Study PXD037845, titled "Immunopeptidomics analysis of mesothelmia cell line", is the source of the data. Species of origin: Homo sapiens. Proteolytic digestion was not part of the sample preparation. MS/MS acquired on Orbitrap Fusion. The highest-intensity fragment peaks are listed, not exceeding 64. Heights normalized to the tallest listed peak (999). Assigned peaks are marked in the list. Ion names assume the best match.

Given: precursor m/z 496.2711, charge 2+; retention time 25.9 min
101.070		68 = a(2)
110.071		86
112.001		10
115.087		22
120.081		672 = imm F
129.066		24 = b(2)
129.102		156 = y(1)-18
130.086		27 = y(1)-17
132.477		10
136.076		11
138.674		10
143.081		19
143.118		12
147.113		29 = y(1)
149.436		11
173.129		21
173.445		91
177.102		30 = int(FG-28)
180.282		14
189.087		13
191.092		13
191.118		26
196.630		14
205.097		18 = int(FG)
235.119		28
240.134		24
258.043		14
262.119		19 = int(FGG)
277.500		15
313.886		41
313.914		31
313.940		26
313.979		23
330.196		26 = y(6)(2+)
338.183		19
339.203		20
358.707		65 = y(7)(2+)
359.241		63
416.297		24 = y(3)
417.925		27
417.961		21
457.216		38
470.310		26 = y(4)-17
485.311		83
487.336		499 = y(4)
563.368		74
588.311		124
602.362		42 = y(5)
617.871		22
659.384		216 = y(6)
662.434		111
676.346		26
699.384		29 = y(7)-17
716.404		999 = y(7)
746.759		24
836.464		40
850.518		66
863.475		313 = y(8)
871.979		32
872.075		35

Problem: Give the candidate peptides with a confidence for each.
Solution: GAFGGDARLK
Conf.: 0.99
Competing matches: nothing close

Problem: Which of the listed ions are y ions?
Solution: y1, y3, y4, y5, y6, y7 and y8.

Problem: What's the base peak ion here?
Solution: Assignment for m/z 716.404: y(7), i.e. the last 7 residues (GGDARLK), charge 1+.

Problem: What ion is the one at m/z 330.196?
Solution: The annotation at m/z 330.196 is y(6)(2+), which stands for the last 6 residues (GDARLK), charge 2+.

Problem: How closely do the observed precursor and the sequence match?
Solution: Error in ppm: +3.0 (calculated m/z 496.2696).